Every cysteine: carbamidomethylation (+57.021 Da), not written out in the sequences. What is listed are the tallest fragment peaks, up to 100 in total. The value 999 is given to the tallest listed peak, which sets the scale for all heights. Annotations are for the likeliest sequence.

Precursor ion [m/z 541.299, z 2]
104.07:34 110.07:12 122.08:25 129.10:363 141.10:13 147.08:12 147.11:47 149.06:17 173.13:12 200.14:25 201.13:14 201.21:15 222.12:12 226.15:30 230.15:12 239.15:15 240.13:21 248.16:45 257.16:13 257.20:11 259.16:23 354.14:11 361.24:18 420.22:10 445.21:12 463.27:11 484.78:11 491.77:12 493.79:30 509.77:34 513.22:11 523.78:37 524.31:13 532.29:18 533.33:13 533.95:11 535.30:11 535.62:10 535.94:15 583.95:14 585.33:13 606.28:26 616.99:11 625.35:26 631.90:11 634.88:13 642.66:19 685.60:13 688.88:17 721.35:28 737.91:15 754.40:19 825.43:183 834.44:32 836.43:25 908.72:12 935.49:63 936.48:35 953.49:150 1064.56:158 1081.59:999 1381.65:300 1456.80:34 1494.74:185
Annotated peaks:
| m/z | ion |
|---|---|
| 147.11 | y1 +K |
| 248.16 | y2 +T |
| 361.24 | y3 +L |
| 524.31 | y4 +Y |
| 625.35 | y5 +T |
| 754.40 | y6 +E |
| 825.43 | y7 +A |
| 953.49 | y8 +Q |
| 257.16 | b2 +KQ |
| 721.35 | b6 |
| 834.44 | b7 +L |
| 935.49 | b8 +T |
| 129.10 | y1-H2O |
| 230.15 | y2-H2O |
| 936.48 | y8-NH3 |
| 239.15 | b2-H2O |
| 240.13 | b2-NH3 |
| 532.29 | prec-H2O(2+) |
| 1081.59 | prec |
What it could be:
- KQAETYLTK (almost certain)
Mods: none
Elemental formula: C48H80N12O16
Matched intensity: 61%
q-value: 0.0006
Protein match: Centrosome-associated protein ALMS1 (ALMS1, Q8TCU4)
Species: Homo sapiens
Precursor neutral mass: 1080.583 Da

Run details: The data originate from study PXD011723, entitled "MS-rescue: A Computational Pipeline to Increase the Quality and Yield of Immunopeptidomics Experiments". The sample originates from Homo sapiens. Take into account that no protease digestion was applied to these peptides. The instrument used was Orbitrap Fusion Lumos.